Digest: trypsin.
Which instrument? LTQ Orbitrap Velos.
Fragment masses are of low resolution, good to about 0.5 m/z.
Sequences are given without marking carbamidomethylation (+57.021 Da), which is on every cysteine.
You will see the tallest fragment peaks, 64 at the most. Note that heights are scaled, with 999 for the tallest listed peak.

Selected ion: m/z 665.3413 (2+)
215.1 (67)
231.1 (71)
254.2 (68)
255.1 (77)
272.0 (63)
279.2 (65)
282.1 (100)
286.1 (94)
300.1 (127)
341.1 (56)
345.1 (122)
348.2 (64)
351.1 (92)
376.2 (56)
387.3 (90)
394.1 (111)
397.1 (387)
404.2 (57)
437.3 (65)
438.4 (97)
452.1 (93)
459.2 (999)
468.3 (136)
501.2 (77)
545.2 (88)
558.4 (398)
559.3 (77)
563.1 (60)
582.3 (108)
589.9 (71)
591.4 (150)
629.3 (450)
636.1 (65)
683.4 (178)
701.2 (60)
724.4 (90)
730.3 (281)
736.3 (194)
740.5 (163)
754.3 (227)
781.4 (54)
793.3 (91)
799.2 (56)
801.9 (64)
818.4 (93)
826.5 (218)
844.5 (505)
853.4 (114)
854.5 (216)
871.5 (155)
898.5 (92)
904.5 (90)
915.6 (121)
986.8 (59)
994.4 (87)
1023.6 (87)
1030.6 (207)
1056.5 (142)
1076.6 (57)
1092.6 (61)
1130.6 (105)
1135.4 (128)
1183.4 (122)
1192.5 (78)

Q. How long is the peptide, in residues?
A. Its length is 13 residues.

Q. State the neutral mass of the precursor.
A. In daltons, 1328.668, from (m/z − 1.00728) × 2.

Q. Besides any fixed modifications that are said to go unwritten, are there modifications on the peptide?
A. Modifications to report: none.

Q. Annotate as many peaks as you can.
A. 345.1: y3 +AVR; 459.2: y4 +N; 558.4: y5 +V; 629.3: y6 +A; 730.3: y7 +T; 844.5: y8 +N; 915.6: y9 +A; 1030.6: y10 +D; 300.1: b3 +EAV; 701.2: b7; 871.5: b9 +AV; 1056.5: b11 +NA; 826.5: y8-H2O; 898.5: y9-NH3; 282.1: b3-H2O; 397.1: b4-H2O; 468.3: b5-H2O; 582.3: b6-H2O; 683.4: b7-H2O; 754.3: b8-H2O; 853.4: b9-H2O; 854.5: b9-NH3; 387.3: a4; 559.3: y5+i

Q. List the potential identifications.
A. EAVDANTAVNAVR
Match probability: 0.90

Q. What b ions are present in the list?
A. b3, b7, b9 and b11.